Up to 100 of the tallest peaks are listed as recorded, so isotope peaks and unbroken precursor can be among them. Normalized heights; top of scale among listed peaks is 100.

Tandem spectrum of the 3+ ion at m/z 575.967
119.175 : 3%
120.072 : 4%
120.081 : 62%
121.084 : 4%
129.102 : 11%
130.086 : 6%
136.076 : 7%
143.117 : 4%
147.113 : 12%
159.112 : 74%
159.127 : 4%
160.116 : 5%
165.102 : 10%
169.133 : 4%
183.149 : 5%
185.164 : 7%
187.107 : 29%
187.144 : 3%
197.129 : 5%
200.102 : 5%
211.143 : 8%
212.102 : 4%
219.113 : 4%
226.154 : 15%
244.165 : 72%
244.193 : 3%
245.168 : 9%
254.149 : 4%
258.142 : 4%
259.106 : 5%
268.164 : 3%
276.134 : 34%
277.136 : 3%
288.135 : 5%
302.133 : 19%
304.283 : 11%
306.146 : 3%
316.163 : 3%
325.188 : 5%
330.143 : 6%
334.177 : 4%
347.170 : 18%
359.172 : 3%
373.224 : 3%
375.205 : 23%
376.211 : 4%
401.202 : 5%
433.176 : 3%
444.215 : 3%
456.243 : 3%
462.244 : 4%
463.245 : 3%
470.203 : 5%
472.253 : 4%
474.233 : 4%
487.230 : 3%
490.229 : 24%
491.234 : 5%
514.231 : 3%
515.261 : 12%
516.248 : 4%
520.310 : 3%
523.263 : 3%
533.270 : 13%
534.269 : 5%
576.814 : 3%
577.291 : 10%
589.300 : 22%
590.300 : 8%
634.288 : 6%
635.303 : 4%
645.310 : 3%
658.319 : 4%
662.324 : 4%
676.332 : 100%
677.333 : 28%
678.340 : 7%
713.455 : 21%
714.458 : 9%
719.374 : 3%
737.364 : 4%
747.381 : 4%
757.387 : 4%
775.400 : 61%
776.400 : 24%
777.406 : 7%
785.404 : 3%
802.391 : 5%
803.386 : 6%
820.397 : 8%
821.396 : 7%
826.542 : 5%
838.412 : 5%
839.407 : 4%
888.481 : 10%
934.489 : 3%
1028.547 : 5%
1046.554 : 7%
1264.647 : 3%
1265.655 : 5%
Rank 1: SVFQAFGTIVSVDMPK
Confidence: very high, 99%
Formula: C79H124N18O23S; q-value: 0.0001; From protein: RNA recognition motif-containing protein (TGGT1_202770, A0A125YTZ9); Residues: 93-108; Taxon: Toxoplasma gondii; Neutral mass: 1724.879 Da
Fragment annotation: 147.113 y1, 244.165 y2, 375.205 y3, 490.229 y4, 589.300 y5, 676.332 y6, 775.400 y7, 888.481 y8, 1046.554 y10, 1264.647 y12, 187.107 b2, 334.177 b3, 533.270 b5, 737.364 b7, 838.412 b8, 129.102 y1-H2O, 130.086 y1-NH3, 226.154 y2-H2O, 658.319 y6-H2O, 757.387 y7-H2O, 1028.547 y10-H2O, 316.163 b3-H2O, 515.261 b5-H2O, 516.248 b5-NH3, 662.324 b6-H2O, 820.397 b8-H2O, 159.112 a2, 200.102 int QA, 219.113 int AF, 276.134 int FQ, 288.135 int FGT-H2O, 302.133 int SVD, 306.146 int FGT, 347.170 int FQA, 401.202 int VSVD, 433.176 int SVDM, 120.081 Imm-F, 121.084 Imm-F isotope, 160.116 a2 isotope, 245.168 y2 isotope, 277.136 int FQ isotope, 376.211 y3 isotope, 491.234 y4 isotope, 534.269 b5 isotope, 590.300 y5 isotope, 677.333 y6 isotope, 678.340 y6 2nd isotope, 776.400 y7 isotope, 777.406 y7 2nd isotope, 821.396 b8-H2O isotope, 839.407 b8 isotope, 1265.655 y12 isotope

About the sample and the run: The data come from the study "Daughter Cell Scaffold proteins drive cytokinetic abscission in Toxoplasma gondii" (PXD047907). Origin (species): Toxoplasma gondii GT1. The digesting enzyme was trypsin. The peptides were measured on Q Exactive.